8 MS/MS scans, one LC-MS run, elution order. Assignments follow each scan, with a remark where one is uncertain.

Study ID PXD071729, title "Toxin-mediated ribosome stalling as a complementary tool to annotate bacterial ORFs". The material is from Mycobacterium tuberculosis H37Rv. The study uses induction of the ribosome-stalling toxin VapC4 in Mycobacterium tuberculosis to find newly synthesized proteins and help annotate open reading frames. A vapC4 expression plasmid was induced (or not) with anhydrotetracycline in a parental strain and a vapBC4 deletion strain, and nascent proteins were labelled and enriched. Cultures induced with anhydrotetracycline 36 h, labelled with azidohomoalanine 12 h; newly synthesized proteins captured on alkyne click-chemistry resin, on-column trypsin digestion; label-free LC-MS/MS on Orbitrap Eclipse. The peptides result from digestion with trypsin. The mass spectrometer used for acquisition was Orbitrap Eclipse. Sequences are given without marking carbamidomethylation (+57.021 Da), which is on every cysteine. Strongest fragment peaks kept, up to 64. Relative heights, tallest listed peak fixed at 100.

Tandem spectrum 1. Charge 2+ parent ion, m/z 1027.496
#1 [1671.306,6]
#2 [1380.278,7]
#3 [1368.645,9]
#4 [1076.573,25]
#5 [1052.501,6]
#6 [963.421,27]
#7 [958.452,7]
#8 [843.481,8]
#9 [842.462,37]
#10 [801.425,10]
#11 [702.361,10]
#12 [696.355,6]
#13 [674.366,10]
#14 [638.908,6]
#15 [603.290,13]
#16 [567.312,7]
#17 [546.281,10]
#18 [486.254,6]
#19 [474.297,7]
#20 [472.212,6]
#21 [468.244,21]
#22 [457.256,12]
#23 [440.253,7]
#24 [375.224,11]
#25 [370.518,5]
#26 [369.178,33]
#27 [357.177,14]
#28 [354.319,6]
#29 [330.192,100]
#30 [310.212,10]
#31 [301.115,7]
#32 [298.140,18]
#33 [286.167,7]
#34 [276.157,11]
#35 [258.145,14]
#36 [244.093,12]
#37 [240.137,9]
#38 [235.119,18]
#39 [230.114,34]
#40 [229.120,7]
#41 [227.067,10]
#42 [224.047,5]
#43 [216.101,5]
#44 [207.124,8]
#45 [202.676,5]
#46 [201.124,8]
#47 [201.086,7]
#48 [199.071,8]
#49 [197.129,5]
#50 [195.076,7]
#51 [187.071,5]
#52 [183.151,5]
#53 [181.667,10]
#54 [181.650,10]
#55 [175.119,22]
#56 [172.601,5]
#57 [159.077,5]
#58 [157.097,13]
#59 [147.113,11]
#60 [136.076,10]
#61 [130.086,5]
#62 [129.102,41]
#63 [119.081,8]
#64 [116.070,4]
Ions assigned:
y1+ 147.11
y2+ 276.16
y3+ 375.22
y4+ 474.30
y6+ 674.37
y8+ 842.46
y10+ 1076.57
b2+ 157.10
b5+ 472.21
y1-NH3+ 130.09
a2+ 129.10
a3+ 258.15
internal DAG 244.09
internal PAE 298.14
internal DAGG 301.12
internal PAEA 369.18
internal PAEAV 468.24
internal PAEAVV 567.31
internal PHPAEA 603.29
Y immonium 136.08
Candidate: GVEDAGGTYQPHPAEAVVEK - 0.90
Monoisotopic mass: 2052.9752 Da | Intensity explained: 39% | Bond coverage: 9 of 19 | Observed mass: 2052.977 Da

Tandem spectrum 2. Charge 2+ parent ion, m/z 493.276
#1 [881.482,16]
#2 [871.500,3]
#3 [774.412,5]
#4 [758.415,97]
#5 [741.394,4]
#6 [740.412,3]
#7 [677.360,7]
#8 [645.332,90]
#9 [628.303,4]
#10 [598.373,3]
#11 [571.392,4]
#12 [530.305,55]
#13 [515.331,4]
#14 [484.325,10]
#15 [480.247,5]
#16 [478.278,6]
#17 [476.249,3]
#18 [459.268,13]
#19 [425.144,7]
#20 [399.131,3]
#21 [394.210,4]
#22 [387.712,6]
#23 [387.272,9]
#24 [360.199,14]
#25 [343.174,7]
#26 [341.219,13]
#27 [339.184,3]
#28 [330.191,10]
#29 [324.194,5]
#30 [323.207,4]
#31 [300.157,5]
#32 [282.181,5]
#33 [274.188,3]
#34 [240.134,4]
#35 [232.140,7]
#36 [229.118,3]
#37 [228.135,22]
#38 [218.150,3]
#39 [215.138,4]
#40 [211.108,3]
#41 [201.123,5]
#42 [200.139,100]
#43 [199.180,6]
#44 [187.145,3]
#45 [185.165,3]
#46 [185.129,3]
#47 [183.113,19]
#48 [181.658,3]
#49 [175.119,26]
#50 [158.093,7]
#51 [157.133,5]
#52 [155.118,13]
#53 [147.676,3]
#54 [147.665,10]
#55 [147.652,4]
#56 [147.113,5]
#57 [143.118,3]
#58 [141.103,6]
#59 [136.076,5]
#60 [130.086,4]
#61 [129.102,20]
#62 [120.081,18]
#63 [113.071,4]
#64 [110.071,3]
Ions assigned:
y1+ 175.12
y2+ 232.14
y3+ 360.20
y4+ 459.27
y5+ 530.31
y6+ 645.33
y7+ 758.42
y8+ 871.50
b2+ 228.14
b3+ 341.22
y1-NH3+ 158.09
y3-NH3+ 343.17
y6-NH3+ 628.30
y7-H2O+ 740.41
y7-NH3+ 741.39
b2-NH3+ 211.11
b3-H2O+ 323.21
b3-NH3+ 324.19
a2+ 200.14
internal LD-CO 201.12
internal LD 229.12
internal LDA 300.16
Candidate: NLLDAVQGR - 0.99
Monoisotopic mass: 984.5352 Da | Intensity explained: 65% | Bond coverage: 8 of 8 | Observed mass: 984.537 Da

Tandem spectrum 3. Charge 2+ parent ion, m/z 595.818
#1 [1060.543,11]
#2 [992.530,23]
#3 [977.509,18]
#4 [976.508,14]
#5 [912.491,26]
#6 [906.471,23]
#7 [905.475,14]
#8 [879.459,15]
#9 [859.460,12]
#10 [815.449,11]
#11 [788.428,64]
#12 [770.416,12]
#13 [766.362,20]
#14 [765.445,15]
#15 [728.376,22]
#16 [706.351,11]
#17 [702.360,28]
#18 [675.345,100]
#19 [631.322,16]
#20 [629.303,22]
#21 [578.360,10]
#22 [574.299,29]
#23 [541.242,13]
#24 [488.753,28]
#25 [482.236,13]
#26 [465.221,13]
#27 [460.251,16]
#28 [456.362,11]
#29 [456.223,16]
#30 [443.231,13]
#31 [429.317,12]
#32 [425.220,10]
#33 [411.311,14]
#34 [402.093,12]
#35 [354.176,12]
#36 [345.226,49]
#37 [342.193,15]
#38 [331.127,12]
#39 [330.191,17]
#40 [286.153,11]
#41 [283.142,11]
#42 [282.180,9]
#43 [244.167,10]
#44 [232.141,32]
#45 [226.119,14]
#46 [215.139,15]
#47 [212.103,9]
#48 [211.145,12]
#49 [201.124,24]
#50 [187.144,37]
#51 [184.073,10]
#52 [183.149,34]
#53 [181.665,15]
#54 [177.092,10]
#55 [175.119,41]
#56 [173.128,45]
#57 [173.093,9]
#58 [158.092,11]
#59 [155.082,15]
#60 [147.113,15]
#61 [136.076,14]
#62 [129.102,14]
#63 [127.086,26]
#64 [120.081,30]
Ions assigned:
y1+ 175.12
y6+ 766.36
y8+ 976.51
y8++ 488.75
b2+ 215.14
y1-NH3+ 158.09
y5-CH4SO+ 631.32
y6-CH4SO+ 702.36
y7-CH4SO+ 815.45
a2+ 187.14
Candidate: LTPLAM[Oxidation]EMLR - 0.70; LTPLAMEM[Oxidation]LR - 0.20
The fragments leave the site open.
Observed mass: 1189.621 Da
Likely also present: GPGAAQFVNSALTNDLGR/3 at m/z 596.64, with b2+ 155.08, b3+ 212.10, y2+ 232.14, b4+ 283.14, y3+ 345.23, b5+ 354.18, y4+ 460.25, b6+ 482.24, y5+ 574.30, b7+ 629.30, y6+ 675.35, b8+ 728.38, y7+ 788.43, y8+ 859.46, y10+ 1060.54

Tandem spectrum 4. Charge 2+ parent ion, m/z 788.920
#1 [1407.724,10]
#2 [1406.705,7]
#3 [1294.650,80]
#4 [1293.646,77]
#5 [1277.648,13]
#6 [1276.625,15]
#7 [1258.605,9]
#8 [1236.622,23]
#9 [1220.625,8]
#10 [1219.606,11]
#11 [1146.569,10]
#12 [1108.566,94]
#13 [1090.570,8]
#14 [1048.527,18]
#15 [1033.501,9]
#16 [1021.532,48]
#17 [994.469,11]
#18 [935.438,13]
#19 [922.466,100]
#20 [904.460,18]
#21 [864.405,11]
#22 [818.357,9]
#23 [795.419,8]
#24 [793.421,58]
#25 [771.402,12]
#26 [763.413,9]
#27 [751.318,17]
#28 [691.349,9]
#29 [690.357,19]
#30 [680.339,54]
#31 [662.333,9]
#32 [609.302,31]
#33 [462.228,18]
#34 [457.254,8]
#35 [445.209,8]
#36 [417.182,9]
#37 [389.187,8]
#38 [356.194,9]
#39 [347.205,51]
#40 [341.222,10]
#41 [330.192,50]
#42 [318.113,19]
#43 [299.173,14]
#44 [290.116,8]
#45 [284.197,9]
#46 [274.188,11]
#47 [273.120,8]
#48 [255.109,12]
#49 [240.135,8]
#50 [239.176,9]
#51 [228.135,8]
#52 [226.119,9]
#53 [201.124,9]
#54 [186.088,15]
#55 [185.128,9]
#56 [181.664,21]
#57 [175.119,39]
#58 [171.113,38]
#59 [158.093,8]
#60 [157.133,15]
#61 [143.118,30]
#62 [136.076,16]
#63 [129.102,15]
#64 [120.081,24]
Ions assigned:
y1+ 175.12
y3+ 347.21
y4+ 462.23
y5+ 609.30
y6+ 680.34
y7+ 793.42
y8+ 922.47
y9+ 1021.53
y10+ 1108.57
y11+ 1236.62
y12+ 1293.65
b2+ 171.11
b3+ 284.20
b4+ 341.22
y1-NH3+ 158.09
y4-NH3+ 445.21
y6-H2O+ 662.33
y8-H2O+ 904.46
y11-NH3+ 1219.61
y12-NH3+ 1276.63
a2+ 143.12
internal AI-CO 157.13
internal AI 185.13
internal GQ 186.09
internal GQS-H2O 255.11
internal GQS 273.12
internal IGQ 299.17
F immonium 120.08
y12+ isotope 1294.65
Candidate: VAIGQSVELAFDTAR - 0.99
Monoisotopic mass: 1575.8257 Da | Intensity explained: 68% | Bond coverage: 12 of 14 | Observed mass: 1575.825 Da

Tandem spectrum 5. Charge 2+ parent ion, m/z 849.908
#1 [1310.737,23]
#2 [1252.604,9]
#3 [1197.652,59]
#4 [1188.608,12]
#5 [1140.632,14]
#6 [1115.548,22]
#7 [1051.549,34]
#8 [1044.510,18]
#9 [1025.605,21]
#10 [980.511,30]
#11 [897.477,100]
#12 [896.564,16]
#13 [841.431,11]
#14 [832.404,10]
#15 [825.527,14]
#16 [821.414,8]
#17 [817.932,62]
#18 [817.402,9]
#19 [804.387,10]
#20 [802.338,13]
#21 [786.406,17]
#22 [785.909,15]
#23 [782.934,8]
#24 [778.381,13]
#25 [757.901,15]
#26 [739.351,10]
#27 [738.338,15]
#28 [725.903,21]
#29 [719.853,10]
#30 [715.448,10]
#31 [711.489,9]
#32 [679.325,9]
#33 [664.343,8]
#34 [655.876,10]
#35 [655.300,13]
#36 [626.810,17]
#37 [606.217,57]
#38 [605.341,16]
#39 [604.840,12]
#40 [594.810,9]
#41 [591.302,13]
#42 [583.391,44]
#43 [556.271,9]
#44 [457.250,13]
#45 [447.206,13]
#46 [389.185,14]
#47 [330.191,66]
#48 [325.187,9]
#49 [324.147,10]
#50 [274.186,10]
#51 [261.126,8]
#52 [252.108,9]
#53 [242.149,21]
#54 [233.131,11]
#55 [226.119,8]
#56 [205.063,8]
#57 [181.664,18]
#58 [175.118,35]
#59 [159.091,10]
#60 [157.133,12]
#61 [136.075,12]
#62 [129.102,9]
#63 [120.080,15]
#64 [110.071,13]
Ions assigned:
y1+ 175.12
y8+ 897.48
y9+ 1044.51
y10+ 1115.55
y11+ 1252.60
y11++ 626.81
y12++ 719.85
b2+ 261.13
b3+ 447.21
b5+ 655.30
b6+ 802.34
y9-CH4SO+ 980.51
y10-CH4SO+ 1051.55
y11-CH4SO+ 1188.61
y11-CH4SO++ 594.81
b5-CH4SO+ 591.30
b6-CH4SO+ 738.34
a2+ 233.13
H immonium 110.07
W immonium 159.09
Candidate: M[Oxidation]LWHAM[Oxidation]PPELNTAR - 0.90
Monoisotopic mass: 1697.8018 Da | Intensity explained: 34% | Bond coverage: 6 of 13 | Observed mass: 1697.801 Da
Likely also present: ALGM[Oxidation]LGDEANKPLVVR/2 at m/z 849.96, with b3+ 242.15, y2+ 274.19, b4+ 389.19, y5+ 583.39, y6+ 711.49, y7+ 825.53, y8+ 896.56, y9+ 1025.61, y10+ 1140.63, y11+ 1197.65, y12+ 1310.74

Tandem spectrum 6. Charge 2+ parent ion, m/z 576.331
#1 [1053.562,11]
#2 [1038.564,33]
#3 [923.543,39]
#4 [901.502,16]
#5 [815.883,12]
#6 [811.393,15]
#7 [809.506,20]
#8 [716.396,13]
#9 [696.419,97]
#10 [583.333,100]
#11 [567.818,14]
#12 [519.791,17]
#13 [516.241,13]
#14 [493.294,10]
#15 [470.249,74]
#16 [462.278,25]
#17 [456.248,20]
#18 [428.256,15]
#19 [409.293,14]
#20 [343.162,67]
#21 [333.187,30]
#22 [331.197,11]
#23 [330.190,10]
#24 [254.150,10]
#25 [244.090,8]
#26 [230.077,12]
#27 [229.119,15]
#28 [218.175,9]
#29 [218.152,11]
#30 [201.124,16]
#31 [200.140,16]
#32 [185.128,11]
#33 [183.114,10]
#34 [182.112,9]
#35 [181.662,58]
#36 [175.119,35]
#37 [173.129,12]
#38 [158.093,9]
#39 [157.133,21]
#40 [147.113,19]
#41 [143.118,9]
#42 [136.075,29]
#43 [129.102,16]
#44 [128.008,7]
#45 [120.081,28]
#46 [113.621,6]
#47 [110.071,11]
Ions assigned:
y1+ 175.12
y3+ 333.19
y4+ 470.25
y5+ 583.33
y6+ 696.42
y7+ 809.51
y8+ 923.54
y8++ 462.28
y9+ 1038.56
y9++ 519.79
b2+ 229.12
b3+ 343.16
b4+ 456.25
y1-NH3+ 158.09
a2+ 201.12
precursor-NH3++ 567.82
internal DN 230.08
H immonium 110.07
Candidate: IDNLLLHGTR - 0.99
Monoisotopic mass: 1150.6459 Da | Intensity explained: 60% | Bond coverage: 8 of 9 | Observed mass: 1150.647 Da

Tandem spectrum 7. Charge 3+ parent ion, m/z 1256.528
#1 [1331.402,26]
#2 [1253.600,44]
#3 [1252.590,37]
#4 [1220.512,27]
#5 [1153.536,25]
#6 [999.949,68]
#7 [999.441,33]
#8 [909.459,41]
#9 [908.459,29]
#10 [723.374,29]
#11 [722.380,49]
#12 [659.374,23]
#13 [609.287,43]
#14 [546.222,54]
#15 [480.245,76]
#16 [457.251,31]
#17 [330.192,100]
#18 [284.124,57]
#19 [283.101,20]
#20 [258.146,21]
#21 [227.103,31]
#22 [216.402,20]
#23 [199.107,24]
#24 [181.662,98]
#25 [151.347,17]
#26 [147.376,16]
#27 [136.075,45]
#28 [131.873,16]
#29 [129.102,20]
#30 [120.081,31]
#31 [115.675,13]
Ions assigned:
y4+ 480.25
y5+ 609.29
y6+ 722.38
y7+ 908.46
y10+ 1252.59
y17++ 999.44
y1-H2O+ 129.10
y2-H2O+ 258.15
internal PEG 284.12
internal PEGFD 546.22
F immonium 120.08
Y immonium 136.08
y17++ isotope 999.95
y10+ isotope 1253.60
Candidate: YGM[Oxidation]ADSYDEQGNYIFPEGFDAETNEWLEGFEK - 0.60
Observed mass: 3766.562 Da

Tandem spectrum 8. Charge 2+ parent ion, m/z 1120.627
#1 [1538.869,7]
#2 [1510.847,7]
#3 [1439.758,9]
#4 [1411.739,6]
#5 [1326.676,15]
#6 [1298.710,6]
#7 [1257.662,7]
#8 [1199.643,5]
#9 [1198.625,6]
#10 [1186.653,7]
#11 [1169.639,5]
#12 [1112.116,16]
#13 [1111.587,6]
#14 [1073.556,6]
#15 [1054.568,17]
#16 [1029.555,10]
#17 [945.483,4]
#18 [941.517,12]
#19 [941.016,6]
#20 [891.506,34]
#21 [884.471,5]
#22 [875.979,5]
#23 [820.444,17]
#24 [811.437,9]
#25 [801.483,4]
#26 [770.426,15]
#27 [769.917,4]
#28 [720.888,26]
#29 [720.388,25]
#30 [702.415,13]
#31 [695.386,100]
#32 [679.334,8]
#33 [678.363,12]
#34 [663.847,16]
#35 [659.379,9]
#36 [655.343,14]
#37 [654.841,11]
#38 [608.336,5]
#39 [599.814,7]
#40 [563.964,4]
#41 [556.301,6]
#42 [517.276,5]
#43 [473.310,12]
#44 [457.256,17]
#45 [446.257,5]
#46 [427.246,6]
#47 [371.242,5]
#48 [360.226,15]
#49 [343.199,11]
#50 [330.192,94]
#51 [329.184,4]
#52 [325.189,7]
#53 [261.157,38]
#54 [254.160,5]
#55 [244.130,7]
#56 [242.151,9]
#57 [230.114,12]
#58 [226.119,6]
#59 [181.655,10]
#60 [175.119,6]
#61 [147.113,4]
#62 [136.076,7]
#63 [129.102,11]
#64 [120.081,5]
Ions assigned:
y1+ 147.11
y2+ 261.16
y3+ 360.23
y4+ 473.31
y6+ 702.42
y7+ 801.48
b2+ 254.16
b6+ 695.39
b8+ 891.51
b9+ 1054.57
b10+ 1111.59
b10++ 556.30
b11+ 1198.63
b11++ 599.81
b12+ 1326.68
b12++ 663.85
b13+ 1439.76
b13++ 720.39
b14++ 769.92
b15++ 820.44
b16++ 884.47
b17++ 941.02
y1-H2O+ 129.10
y2-NH3+ 244.13
y3-NH3+ 343.20
y11-NH3+ 1169.64
b6-NH3+ 678.36
b12-H2O++ 654.84
b15-H2O++ 811.44
precursor-NH3++ 1112.12
internal TQ 230.11
internal QL 242.15
internal SQL 329.18
Y immonium 136.08
b12-H2O++ isotope 655.34
b13++ isotope 720.89
b17++ isotope 941.52
Candidate: RPLVNDPVYGSQLVTQLVNK - 0.99
Monoisotopic mass: 2239.2325 Da | Intensity explained: 66% | Bond coverage: 14 of 19 | Observed mass: 2239.239 Da